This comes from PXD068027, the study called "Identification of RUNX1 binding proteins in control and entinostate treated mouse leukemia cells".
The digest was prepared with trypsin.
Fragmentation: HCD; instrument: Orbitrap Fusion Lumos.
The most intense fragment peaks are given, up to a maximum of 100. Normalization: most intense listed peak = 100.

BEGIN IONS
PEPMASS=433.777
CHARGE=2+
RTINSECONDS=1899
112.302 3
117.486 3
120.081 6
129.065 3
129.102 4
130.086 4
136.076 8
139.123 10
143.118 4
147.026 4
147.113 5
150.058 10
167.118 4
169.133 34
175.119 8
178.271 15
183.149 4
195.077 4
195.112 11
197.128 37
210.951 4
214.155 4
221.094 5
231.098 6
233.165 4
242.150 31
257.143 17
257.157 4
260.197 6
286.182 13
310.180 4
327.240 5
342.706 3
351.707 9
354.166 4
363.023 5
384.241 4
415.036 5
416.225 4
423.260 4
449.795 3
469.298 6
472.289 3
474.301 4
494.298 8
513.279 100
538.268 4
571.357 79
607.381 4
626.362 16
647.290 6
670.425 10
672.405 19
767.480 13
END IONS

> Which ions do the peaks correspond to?
- 571.36: y5
- 197.13: b2
- 169.13: a2
- 286.18: y5^2
- 767.48: y7
- 670.43: y6
- 175.12: y1
- 494.30: b5
- 474.30: y4
- 384.24: y7^2

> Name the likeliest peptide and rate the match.
VPVPTVVR
Confidence in the match: almost certain

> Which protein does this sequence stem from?
Formin-like protein 1 (Fmnl1, Q9JL26), residues 464 to 471.

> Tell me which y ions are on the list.
y1, y4, y5, y6 and y7.

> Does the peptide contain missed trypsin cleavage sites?
Missed cleavages: none.